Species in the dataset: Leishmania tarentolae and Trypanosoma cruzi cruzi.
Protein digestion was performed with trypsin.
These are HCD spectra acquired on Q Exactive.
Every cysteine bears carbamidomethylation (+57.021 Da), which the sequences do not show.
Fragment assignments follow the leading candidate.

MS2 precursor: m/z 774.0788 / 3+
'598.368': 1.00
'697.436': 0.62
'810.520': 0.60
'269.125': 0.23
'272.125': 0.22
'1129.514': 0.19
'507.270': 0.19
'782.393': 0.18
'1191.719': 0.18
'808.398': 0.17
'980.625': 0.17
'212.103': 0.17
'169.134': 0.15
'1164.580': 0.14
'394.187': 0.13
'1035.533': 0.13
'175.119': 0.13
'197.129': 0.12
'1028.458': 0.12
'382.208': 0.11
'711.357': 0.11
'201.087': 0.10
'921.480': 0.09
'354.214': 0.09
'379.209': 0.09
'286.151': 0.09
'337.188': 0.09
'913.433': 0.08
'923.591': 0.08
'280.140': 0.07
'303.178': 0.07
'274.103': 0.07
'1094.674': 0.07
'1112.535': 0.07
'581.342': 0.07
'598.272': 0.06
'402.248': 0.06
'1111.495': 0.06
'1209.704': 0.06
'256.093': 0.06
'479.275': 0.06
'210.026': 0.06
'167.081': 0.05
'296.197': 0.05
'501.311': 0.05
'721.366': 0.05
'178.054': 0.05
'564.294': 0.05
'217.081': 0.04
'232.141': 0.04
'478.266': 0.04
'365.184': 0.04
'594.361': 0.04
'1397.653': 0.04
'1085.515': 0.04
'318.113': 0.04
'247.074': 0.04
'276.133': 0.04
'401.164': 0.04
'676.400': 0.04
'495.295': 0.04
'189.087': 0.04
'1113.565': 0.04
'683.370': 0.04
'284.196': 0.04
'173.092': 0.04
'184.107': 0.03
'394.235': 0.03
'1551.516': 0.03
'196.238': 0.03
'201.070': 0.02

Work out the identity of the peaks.
mz,ion
169.134,VP-CO internal
175.119,y1
184.107,PN-CO internal
189.087,DT-CO internal
197.129,VP internal
212.103,PN internal
217.081,DT internal
247.074,MD internal
269.125,PNG internal
276.133,GFA internal
280.140,b3
284.196,GLI internal
286.151,y2-NH3
296.197,VPV internal
303.178,y2
318.113,AMD internal
382.208,PNGL internal
394.187,b4
402.248,y3
479.275,a5
495.295,PNGLI internal
501.311,y4
507.270,b5
564.294,b6
581.342,y5-NH3
594.361,PNGLIV internal
598.368,y5
697.436,y6
711.357,b7
782.393,b8
810.520,y7
913.433,b9
923.591,y8
980.625,y9
1028.458,b10
1094.674,y10
1111.495,b11-H2O
1129.514,b11
1191.719,y11
1397.653,b14

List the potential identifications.
AAHNIGFAMDTPNGLIVPVVQR
Estimated confidence: 99%
Other candidates: none close

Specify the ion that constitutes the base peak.
The signal at m/z 598.368 corresponds to y5, namely the last 5 residues (PVVQR), charge 1+.

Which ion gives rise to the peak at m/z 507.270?
m/z 507.270 = b5; the first 5 residues (AAHNI), charge 1+.

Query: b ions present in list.
b3, b4, b5, b6, b7, b8, b9, b10, b11 and b14.

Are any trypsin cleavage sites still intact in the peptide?
No, none.